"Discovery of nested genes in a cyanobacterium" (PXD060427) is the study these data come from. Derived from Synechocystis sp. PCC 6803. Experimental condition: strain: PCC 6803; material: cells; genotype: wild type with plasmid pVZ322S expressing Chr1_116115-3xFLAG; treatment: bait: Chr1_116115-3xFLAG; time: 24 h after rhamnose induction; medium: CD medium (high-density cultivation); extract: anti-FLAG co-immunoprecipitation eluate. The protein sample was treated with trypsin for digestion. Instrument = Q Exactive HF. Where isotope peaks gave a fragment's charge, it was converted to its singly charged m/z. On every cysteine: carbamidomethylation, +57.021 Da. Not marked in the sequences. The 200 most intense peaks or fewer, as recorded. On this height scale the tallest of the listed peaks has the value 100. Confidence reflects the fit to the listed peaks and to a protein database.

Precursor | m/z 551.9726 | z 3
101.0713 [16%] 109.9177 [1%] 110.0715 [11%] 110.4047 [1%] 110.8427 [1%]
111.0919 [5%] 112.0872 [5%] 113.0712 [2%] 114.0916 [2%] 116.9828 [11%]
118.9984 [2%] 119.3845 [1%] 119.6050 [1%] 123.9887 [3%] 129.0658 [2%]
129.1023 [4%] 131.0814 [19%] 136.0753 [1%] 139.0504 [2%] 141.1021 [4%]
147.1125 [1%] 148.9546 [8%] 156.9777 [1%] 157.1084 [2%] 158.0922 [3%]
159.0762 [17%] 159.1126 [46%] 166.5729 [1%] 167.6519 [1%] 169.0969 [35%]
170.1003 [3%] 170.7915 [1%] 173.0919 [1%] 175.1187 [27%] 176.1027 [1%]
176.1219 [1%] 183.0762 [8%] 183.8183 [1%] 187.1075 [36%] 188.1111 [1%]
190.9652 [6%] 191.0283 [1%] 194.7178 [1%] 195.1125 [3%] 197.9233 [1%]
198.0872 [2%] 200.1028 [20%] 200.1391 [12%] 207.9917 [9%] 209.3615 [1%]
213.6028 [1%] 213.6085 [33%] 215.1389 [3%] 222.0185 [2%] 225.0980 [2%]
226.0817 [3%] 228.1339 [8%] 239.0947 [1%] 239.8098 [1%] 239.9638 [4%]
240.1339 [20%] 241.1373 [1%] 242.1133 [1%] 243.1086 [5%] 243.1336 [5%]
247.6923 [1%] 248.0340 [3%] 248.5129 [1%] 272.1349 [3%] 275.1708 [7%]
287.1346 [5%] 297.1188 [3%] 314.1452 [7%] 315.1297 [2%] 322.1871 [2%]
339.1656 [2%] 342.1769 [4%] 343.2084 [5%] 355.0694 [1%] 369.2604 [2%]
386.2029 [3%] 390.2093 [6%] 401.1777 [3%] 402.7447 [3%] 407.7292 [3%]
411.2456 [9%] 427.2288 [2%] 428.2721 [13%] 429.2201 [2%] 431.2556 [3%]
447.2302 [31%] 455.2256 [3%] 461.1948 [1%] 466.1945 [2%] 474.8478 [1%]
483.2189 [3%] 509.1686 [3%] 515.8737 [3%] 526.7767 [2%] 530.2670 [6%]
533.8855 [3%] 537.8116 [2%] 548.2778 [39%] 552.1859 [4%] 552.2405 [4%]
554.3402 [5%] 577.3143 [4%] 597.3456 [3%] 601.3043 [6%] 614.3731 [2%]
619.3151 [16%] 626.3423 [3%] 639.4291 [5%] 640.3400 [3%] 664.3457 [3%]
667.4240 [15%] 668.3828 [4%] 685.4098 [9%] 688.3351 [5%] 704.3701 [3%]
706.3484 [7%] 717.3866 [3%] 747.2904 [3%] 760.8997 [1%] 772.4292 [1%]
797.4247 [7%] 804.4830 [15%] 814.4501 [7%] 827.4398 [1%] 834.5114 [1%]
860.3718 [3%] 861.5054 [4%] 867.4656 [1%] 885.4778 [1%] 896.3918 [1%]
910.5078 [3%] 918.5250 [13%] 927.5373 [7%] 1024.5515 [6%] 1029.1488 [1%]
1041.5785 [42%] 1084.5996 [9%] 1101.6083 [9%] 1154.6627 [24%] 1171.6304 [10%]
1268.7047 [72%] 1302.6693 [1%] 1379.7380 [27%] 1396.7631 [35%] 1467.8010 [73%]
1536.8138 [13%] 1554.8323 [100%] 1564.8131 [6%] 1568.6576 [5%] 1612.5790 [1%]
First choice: VSAQNINIEASVPRR
How sure: very high, 99%
Calculated mass: 1652.8958 Da
Precursor error: +0.1 ppm
Matched intensity: 63%
Backbone bonds with an ion: 12 of 14
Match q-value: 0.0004
Taxon: Synechocystis sp.
Observed mass: 1652.896 Da
Stretches of unproven order: S11-V12, P13-R14
Ions assigned: 101.0713 -> immonium Q; 112.0872 -> immonium R-NH3; 131.0814 -> SA-CO internal; 157.1084 -> y1-H2O+; 158.0922 -> y1-NH3+; 159.0762 -> SA internal; 159.1126 -> a2+; 169.0969 -> b2-H2O+; 170.1003 -> b2-H2O+ 13C; 175.1187 -> y1+; 176.1219 -> y1+ 13C; 187.1075 -> b2+; 188.1111 -> b2+ 13C; 200.1028 -> AQ internal; 200.1391 -> NI-CO internal; 215.1389 -> IE-CO internal; 228.1339 -> NI internal; 240.1339 -> b3-H2O+; 241.1373 -> b3-H2O+ 13C; 243.1086 -> QN internal; 243.1336 -> IE internal; 287.1346 -> SAQ internal; 314.1452 -> AQN internal; 342.1769 -> NIN internal; 343.2084 -> y6++; 386.2029 -> b4+; 401.1777 -> SAQN internal; 407.7292 -> y7++; 411.2456 -> y3-NH3+; 427.2288 -> AQNI internal; 428.2721 -> y3+; 483.2189 -> b5-NH3+; 597.3456 -> y5-NH3+; 614.3731 -> y5+; 626.3423 -> y11-NH3++; 668.3828 -> y6-NH3+; 685.4098 -> y6+; 797.4247 -> y7-NH3+; 814.4501 -> y7+; 910.5078 -> y8-NH3+; 927.5373 -> y8+; 1024.5515 -> y9-NH3+; 1041.5785 -> y9+; 1154.6627 -> y10+; 1268.7047 -> y11+; 1379.7380 -> y12-NH3+; 1396.7631 -> y12+; 1467.8010 -> y13+; 1536.8138 -> y14-H2O+; 1554.8323 -> y14+